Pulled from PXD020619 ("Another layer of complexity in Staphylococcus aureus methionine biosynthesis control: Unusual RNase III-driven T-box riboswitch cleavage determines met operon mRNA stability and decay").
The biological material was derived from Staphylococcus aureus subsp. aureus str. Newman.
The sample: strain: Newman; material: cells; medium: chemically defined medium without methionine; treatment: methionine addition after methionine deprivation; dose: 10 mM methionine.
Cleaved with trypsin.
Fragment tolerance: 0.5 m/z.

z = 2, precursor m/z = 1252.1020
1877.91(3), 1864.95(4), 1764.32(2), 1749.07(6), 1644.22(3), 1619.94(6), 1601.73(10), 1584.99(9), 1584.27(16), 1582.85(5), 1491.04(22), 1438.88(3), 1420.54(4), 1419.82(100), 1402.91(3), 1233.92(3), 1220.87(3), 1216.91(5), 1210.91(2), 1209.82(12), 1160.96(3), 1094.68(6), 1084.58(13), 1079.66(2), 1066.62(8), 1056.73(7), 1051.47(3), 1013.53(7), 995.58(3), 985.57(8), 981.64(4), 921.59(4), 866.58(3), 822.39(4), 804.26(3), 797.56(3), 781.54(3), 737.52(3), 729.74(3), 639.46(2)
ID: YVDTFEEEAPIDLDQVQQDLK(+8.01)
Probability: 99%
Runners-up: none
Modified residues: a heavy SILAC label on K21
Formula: C104[13C]6H167N23[15N]2O41
Explained intensity: 69%
Backbone bonds with an ion: 10 of 20
From protein: site-specific DNA-methyltransferase (adenine-specific) (hsdM, A0A0H3K971)
Species: Staphylococcus aureus
Observed mass: 2502.189 Da
Stretches of unproven order: Y1-F5, P10-I11, Q15-V16, Q17-K21
Matched peaks: 639.46 y5, 866.58 y7, 981.64 y8, 1094.68 y9, 1209.82 y10, 1419.82 y12, 1491.04 y13, 1619.94 y14, 1749.07 y15, 1877.91 y16, 1013.53 b8, 1084.58 b9, 1864.95 b16, 1402.91 y12-NH3, 737.52 b6-H2O, 995.58 b8-H2O, 1066.62 b9-H2O, 985.57 a8, 1210.91 y10 isotope